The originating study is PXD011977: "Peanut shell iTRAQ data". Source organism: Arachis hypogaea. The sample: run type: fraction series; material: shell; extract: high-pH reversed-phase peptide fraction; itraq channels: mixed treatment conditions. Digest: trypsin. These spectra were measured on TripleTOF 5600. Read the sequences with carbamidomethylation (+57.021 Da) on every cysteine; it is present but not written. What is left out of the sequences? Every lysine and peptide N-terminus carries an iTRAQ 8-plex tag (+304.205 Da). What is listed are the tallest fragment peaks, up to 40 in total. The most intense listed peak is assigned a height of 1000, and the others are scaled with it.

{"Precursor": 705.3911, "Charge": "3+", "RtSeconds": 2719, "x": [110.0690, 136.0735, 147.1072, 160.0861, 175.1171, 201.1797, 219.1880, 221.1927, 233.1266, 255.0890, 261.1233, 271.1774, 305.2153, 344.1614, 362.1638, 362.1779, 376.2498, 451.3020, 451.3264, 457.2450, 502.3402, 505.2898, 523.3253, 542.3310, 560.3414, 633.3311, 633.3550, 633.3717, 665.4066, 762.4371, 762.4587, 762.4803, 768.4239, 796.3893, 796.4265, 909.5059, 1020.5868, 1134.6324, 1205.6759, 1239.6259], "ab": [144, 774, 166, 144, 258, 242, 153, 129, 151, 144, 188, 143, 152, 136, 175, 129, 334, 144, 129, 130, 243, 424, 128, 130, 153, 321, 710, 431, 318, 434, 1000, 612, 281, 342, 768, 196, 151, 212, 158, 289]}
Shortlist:
#1 AEQYLADSGIPYTIIR, 99%
Precursor error: +7.2 ppm | Share of listed intensity explained: 57% | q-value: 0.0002 | Species: Arachis hypogaea
Peak identities: y6 = 762.4587; imm. Y = 136.0735; b4 = 796.4265; b3 = 633.3550; b2 = 505.2898; b1 = 376.2498; y5 = 665.4066; b9 = 1239.6259; a4 = 768.4239; y1 = 175.1171; y4 = 502.3402; y10 = 1134.6324; b5 = 909.5059; internal PY = 261.1233; y11 = 1205.6759; cleaved tag = 305.2153; y2-NH3 = 271.1774